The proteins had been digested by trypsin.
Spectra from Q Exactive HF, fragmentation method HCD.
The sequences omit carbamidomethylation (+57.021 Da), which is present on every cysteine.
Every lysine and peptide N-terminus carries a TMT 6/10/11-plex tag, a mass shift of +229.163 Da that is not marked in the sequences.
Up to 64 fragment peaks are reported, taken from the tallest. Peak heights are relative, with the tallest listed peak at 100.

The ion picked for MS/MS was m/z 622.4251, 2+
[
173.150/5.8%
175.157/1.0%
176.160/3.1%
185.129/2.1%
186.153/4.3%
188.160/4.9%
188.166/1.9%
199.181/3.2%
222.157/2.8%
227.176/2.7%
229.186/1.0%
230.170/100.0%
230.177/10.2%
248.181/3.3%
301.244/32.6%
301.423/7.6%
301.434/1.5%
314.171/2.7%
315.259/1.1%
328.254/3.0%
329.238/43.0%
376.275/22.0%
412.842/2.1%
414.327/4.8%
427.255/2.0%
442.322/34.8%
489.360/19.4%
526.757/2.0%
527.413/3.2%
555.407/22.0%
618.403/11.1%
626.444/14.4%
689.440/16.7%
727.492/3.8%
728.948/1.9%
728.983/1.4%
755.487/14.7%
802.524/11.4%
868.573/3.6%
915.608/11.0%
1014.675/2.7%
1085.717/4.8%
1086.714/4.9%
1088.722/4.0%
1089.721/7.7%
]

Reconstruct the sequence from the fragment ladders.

Converting the precursor at m/z 622.4251 (2+) to neutral mass gives 1242.836 Da.

The y series is read from the C-terminus and starts from water plus a proton (19.018):
y1 376.275: +357.257 = K(+229.16)
y2 489.360: +113.085 = L/I
y3 618.403: +129.043 = E
y4 689.440: +71.037 = A
y5 802.524: +113.084 = L/I
y6 915.608: +113.084 = L/I
Delta mass, final y ion to intact peptide (MH+): 328.23 = V with the terminal +229.16

Start at 1.007 (a proton) and follow the b series from the N-terminus:
b1 329.238: +328.231 = V with the terminal +229.16
b2 442.322: +113.084 = L/I
b3 555.407: +113.085 = L/I
b4 626.444: +71.037 = A
b5 755.487: +129.043 = E
b6 868.573: +113.086 = L/I
Going from the last b ion to the whole peptide (MH+ minus water): 357.26 = K(+229.16)

This spectrum was matched to VLLAELK, which has a computed mass of 1242.832 Da. Telling L from I takes more than these masses.

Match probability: 99%
Fragment annotation:
- int LA, 185.129
- int LL-CO, 199.181
- int LL, 227.176
- intact tag, 230.170
- a1, 301.244
- int LAE, 314.171
- b1, 329.238
- y1, 376.275
- a2, 414.327
- int LLAE, 427.255
- b2, 442.322
- y2, 489.360
- a3, 527.413
- b3, 555.407
- y3, 618.403
- b4, 626.444
- y4, 689.440
- a5, 727.492
- b5, 755.487
- y5, 802.524
- b6, 868.573
- y6, 915.608